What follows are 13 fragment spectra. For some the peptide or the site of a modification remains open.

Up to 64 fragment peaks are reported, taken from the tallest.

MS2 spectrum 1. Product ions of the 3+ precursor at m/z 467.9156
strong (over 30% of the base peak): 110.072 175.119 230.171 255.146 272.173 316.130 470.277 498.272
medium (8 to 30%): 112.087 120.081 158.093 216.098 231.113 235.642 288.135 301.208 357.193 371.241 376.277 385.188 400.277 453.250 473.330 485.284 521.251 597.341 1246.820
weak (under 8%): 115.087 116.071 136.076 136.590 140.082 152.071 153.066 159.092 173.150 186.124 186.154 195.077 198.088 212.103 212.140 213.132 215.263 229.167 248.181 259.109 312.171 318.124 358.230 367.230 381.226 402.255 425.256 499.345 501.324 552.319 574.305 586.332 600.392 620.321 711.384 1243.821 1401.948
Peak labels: none made
Proposed sequence: no confident match
Observed mass: 1400.725 Da

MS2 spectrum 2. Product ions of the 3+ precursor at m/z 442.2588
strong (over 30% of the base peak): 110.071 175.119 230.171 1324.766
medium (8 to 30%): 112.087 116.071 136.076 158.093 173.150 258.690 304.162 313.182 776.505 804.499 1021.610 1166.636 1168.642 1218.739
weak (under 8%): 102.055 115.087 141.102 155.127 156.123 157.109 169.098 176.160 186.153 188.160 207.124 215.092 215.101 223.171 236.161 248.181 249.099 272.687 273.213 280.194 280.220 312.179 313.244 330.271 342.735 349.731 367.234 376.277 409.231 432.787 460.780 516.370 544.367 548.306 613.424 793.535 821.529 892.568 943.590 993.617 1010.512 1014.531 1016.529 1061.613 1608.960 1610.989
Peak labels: tag ion 230.171; y1 175.119; prec 1324.766; y2 304.162; b5 1021.610; b3-17 804.499; imm. Y 136.076; imm. R-17 112.087; y1-17 158.093; a5 993.617; b4 892.568; imm. E 102.055; a1 273.213; b3 821.529; a3 793.535; y1-18 157.109
Proposed sequence: [+229.1629]-AYK[+229.1629]AEER - low, 60%; none of these - low, 40%
Observed mass: 1323.755 Da

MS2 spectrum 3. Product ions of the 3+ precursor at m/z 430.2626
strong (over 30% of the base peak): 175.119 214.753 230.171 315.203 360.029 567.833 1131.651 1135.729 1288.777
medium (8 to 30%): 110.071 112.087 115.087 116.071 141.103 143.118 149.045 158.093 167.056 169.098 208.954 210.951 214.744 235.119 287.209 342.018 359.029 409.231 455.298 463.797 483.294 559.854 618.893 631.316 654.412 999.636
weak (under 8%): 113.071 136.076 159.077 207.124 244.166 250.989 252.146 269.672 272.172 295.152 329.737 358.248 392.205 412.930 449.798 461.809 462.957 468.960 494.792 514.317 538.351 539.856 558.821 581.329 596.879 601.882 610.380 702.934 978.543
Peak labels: prec 1288.777; y1 175.119; tag ion 230.171; y1-17 158.093; y7 631.316; imm. R-17 112.087; b6^2+ 463.797; b7^2+ 514.317; b2^2+ 329.737; b3^2+ 358.248; y8^2+ 494.792
Proposed sequence: [+229.1629]-AK[+229.1629]GPGGTSR - fairly high, 90%
Calculated monoisotopic mass: 1287.7665 Da | Matched intensity: 28% | Observed mass: 1287.766 Da

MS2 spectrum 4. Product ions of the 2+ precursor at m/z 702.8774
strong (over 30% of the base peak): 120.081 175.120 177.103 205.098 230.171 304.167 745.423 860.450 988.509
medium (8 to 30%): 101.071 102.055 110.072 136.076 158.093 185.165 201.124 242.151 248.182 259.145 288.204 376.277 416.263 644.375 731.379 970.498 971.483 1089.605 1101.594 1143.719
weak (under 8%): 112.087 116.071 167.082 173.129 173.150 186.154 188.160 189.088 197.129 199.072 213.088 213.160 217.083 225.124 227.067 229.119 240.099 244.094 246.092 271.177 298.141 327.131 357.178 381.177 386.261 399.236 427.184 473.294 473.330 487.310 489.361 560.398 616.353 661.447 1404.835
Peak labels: none made
Proposed sequence: unassigned
Observed mass: 1403.740 Da

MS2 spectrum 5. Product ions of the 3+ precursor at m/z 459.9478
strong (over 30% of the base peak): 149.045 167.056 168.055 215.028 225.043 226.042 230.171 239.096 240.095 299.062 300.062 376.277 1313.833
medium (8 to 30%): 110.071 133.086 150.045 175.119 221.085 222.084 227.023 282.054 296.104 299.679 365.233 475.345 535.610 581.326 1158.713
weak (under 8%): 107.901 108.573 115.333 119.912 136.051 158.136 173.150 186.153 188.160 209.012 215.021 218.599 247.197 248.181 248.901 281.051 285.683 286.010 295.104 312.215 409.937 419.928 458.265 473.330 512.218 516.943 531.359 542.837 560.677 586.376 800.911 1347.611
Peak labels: none made
Proposed sequence: no confident match
Observed mass: 1376.822 Da

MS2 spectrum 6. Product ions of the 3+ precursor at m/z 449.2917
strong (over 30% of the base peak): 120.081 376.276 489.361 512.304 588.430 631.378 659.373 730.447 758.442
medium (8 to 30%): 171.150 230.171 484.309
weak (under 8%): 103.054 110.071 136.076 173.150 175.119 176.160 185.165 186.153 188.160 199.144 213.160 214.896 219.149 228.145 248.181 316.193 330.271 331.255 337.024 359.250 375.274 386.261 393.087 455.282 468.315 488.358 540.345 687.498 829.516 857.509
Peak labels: y1 376.276; y2 489.361; imm. F 120.081; y3 588.430; b6 758.442; a6 730.447; tag ion 230.171; int VI-28 185.165; b7 857.509; y1-17 359.250; int VI 213.160; a7 829.516
Proposed sequence: [+229.1629]-GGGLPFVIK[+229.1629] - very low, 30%; none of these - medium, 70%
Observed mass: 1344.853 Da

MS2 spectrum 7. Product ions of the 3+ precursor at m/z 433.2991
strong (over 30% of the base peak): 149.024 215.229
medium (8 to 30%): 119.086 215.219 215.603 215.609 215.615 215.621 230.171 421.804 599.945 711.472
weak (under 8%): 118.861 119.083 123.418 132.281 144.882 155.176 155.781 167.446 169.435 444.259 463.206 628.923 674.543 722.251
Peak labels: none made
Proposed sequence: unidentified
Observed mass: 1296.875 Da

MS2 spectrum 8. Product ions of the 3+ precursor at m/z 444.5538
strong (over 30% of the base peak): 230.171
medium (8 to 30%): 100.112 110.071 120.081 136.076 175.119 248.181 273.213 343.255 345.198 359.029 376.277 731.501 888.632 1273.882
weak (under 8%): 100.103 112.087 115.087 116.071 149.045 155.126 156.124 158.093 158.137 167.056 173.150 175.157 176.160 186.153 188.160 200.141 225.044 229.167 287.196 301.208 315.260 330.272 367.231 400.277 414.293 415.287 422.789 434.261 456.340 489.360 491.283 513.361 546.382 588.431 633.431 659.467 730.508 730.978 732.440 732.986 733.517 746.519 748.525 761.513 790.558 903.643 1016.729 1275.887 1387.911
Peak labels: none made
Proposed sequence: unassigned
Observed mass: 1330.640 Da

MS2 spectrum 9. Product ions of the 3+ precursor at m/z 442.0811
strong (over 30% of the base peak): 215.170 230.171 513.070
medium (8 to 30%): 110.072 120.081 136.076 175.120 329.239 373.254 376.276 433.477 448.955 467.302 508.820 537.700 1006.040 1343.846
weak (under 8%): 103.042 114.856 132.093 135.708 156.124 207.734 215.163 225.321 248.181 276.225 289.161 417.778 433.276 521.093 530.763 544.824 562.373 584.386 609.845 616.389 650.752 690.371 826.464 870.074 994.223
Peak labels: none made
Proposed sequence: not identified
Observed mass: 1323.221 Da

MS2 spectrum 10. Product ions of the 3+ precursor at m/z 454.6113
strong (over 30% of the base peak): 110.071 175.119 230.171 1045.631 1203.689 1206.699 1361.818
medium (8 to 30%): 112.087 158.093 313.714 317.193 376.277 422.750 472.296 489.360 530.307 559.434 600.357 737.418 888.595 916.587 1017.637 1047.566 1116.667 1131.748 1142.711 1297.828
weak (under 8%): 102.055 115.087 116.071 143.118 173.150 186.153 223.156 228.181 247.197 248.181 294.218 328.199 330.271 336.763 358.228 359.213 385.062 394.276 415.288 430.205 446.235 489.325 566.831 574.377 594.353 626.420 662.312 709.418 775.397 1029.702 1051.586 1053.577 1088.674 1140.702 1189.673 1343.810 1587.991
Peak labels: prec 1361.818; tag ion 230.171; b5 1045.631; y1 175.119; b6 1116.667; a5 1017.637; y1-17 158.093; a1 559.434; b4 916.587; a4 888.595; y3 317.193; imm. R-17 112.087; b1^2+ 294.218; y7 775.397; a6 1088.674; y4 446.235; b7^2+ 594.353; y6 662.312; b3^2+ 394.276; imm. E 102.055
Proposed sequence: [+229.1629]-K[+229.1629]ISEEAAR - fairly high, 90%
Calculated monoisotopic mass: 1360.8080 Da | Matched intensity: 45% | Observed mass: 1360.812 Da

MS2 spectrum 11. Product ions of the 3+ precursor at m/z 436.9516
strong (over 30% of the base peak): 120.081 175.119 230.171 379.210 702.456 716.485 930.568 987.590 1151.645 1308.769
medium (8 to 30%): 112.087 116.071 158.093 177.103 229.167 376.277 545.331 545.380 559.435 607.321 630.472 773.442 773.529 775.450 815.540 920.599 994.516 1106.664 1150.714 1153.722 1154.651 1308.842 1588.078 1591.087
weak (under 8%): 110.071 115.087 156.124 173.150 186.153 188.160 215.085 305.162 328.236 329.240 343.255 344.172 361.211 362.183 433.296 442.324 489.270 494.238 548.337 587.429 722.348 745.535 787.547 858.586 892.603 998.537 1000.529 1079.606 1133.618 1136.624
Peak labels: tag ion 230.171; y1 175.119; imm. F 120.081; y1-17 158.093; prec 1308.842; b4 920.599; b3 773.529; imm. R-17 112.087; a1 559.435; a3 745.535; a4 892.603; b1 587.429
Proposed sequence: [+229.1629]-K[+229.1629]SVFITR - low, 45%; none of these - low, 55%
Observed mass: 1307.833 Da

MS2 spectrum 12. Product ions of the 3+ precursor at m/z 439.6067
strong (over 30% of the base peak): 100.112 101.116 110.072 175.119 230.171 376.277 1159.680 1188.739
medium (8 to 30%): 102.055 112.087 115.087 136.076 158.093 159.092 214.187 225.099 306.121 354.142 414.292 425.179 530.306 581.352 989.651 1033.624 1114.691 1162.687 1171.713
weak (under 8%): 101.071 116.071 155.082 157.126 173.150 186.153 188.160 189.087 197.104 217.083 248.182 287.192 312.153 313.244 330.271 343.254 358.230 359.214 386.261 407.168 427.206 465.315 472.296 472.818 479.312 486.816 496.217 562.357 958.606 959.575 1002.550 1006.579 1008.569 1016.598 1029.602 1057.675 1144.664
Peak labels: tag ion 230.171; y1 175.119; y1-17 158.093; imm. R-17 112.087; imm. E 102.055; y6 958.606; b1 359.214; b4^2+ 479.312; imm. Q 101.071; b2 472.296
Proposed sequence: [+229.1629]-ELQK[+229.1629]QGR - low, 40%; [+229.1629]-EIK[+229.1629]QNAR - very low, 5%; none of these - low, 55%
The evidence is split between these peptides.
Observed mass: 1315.798 Da

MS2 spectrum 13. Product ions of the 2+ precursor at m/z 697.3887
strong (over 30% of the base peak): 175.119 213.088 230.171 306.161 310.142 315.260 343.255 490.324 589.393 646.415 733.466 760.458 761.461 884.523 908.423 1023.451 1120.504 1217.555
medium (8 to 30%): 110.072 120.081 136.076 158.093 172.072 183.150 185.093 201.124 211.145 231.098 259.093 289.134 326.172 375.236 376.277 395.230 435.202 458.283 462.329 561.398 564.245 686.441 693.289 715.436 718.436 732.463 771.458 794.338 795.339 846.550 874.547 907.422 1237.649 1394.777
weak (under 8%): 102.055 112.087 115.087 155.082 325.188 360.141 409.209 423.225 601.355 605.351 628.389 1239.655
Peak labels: none made
Proposed sequence: no peptide assigned
Observed mass: 1392.763 Da

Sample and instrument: The origin of the sample is Homo sapiens. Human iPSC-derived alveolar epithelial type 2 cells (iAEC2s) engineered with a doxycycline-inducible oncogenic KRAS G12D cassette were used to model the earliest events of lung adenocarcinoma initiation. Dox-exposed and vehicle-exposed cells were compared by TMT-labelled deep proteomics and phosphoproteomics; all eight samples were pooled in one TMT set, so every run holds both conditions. For digestion, trypsin was used. Run on Q Exactive HF-X. Processing: isotope clusters collapsed and converted to charge 1; other peaks left as measured.